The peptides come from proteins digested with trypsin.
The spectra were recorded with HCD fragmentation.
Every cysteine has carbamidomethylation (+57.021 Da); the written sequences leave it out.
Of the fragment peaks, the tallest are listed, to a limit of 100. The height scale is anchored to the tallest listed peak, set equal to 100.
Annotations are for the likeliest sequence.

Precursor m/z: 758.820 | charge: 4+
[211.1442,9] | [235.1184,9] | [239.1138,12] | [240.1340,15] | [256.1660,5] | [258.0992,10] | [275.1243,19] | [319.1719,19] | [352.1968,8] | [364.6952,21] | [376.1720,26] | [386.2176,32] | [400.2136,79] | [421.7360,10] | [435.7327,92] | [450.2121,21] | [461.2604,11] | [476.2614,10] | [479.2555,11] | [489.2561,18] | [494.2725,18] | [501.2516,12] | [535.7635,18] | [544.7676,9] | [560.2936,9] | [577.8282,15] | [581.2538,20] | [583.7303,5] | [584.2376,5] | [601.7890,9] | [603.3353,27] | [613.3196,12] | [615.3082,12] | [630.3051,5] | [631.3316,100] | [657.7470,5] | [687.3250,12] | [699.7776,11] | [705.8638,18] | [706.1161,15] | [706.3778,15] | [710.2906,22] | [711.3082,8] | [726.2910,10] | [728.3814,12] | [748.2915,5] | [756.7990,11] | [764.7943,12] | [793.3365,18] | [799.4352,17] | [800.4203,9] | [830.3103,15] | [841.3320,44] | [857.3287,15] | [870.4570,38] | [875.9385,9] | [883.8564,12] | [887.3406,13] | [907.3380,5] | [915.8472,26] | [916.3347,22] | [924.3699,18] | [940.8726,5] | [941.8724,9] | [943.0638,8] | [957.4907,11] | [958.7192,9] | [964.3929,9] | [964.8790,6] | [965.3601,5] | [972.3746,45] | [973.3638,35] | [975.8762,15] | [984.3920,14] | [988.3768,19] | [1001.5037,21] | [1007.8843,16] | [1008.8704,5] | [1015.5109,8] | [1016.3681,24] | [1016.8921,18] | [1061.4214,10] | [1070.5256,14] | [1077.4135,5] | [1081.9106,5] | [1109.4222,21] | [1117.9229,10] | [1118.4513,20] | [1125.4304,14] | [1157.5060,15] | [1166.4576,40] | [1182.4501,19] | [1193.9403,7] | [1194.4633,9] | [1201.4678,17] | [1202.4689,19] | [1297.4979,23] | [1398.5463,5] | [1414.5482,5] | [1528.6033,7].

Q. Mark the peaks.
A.
mz,ion
319.1719,y3 +GSR
450.2121,y4 +M
581.2538,y5 +M
710.2906,y6 +E
841.3320,y7 +M
972.3746,y8 +M
1109.4222,y9 +H
1166.4576,y10 +G
583.7303,y10++
1297.4979,y11 +M
1398.5463,y12 +T
699.7776,y12++
756.7990,y13++ +N
830.3103,y14++ +M(ox)
887.3406,y15++ +N
915.8472,y16++ +G
1081.9106,y19++ +MSN
1201.4678,y22++ +PAA
256.1660,b3 +AAL
494.2725,b5 +TH
631.3316,b6 +H
728.3814,b7 +P
364.6952,b7++
400.2136,b8++ +A
870.4570,b9 +A
435.7327,b9++
1001.5037,b10 +M
501.2516,b10++
544.7676,b11++ +S
601.7890,b12++ +N
630.3051,b13++ +G
687.3250,b14++ +N
924.3699,b26+++
748.2915,y13-NH3++
907.3380,y16-NH3++
476.2614,b5-H2O
613.3196,b6-H2O
1070.5256,b11-H2O
535.7635,b11-H2O++
603.3353,a6
235.1184,int. HP
239.1138,int. TH
240.1340,int. PAA
275.1243,int. HH
352.1968,int. LTH
376.1720,int. THH
489.2561,int. LTHH
584.2376,y10++ M+1

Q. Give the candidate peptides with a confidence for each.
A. AALTHHPAAMSNGNM(ox)NTMGHMMEMMGSR (98%)